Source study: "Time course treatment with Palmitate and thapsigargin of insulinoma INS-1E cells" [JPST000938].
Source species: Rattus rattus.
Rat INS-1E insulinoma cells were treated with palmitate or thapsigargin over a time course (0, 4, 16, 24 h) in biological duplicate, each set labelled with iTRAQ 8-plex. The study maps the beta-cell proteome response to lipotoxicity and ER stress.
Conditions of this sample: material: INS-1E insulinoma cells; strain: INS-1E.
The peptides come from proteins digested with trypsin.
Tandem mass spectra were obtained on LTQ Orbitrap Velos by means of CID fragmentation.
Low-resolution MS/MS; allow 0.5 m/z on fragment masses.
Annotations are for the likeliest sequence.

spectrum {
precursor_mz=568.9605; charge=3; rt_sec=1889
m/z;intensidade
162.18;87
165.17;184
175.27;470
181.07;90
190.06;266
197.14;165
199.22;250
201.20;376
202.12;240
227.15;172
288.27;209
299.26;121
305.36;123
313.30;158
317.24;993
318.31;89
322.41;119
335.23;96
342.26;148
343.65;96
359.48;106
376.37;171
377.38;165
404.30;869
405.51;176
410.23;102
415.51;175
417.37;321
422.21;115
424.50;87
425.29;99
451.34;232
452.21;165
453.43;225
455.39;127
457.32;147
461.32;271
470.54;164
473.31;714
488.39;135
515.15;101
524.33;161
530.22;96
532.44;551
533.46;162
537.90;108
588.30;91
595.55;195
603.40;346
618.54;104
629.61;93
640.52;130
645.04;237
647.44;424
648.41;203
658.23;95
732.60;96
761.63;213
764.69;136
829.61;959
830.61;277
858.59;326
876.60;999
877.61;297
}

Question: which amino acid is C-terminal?
Arginine, written R.

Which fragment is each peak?
175.27 is y1; 288.27 is y2; 417.37 is y3; 488.39 is y4; 603.40 is y5; 732.60 is y6; 829.61 is y7; 415.51 is y7++; 404.30 is b1; 461.32 is b2; 647.44 is b4; 761.63 is b6; 876.60 is b7; 645.04 is b11++; 376.37 is a1; 532.44 is a3; 648.41 is b4 M+1; 830.61 is y7 M+1; 877.61 is b7 M+1

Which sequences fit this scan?
(itraq8)-VGVSGGDPEDAEIR (prob. 99%)

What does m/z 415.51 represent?
The ion y7++ accounts for m/z 415.51: the last 7 residues (PEDAEIR), charge 2+.

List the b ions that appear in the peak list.
b1, b2, b4, b6, b7 and b11.